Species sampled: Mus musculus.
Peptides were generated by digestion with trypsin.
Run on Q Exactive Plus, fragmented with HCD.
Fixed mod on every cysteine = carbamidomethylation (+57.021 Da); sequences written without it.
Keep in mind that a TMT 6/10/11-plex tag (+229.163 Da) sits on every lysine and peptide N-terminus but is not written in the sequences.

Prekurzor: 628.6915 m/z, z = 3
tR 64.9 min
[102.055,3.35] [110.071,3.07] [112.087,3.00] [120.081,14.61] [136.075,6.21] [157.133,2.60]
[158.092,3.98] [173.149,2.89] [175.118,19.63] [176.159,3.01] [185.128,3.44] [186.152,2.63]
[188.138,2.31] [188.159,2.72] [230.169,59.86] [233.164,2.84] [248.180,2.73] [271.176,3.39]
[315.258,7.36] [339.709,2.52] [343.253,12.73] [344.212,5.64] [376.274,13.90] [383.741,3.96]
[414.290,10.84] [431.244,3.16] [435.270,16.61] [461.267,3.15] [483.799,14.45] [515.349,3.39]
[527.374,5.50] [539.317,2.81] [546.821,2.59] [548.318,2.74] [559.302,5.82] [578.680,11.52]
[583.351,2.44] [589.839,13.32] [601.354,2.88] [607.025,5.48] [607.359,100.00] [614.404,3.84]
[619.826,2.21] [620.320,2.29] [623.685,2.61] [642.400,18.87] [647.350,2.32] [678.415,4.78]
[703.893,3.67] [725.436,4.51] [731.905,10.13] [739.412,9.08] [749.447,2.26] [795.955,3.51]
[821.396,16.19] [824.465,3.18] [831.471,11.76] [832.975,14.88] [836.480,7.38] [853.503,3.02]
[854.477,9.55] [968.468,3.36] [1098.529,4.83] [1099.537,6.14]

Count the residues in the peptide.
Residue count: 12.

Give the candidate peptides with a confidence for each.
- LALDM[Oxidation]EISAYRK, near certain, 99%

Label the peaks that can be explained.
102.055: imm E, 112.087: imm R-NH3, 136.075: imm Y, 230.169: intact tag, 315.258: a1, 339.709: y3-NH3(2+), 343.253: b1, 376.274: y1, 383.741: y4(2+), 414.290: b2, 483.799: y6(2+), 515.349: y2-NH3, 527.374: b3, 539.317: y7-H2O(2+), 548.318: y7(2+), 607.359: parent-CH4SO(3+), 614.404: a4, 642.400: b4, 678.415: y3-NH3, 725.436: b5-CH4SO, 749.447: y4-NH3, 836.480: y5-NH3, 853.503: y5, 854.477: b6-CH4SO

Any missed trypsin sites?
It contains 1, located after R11.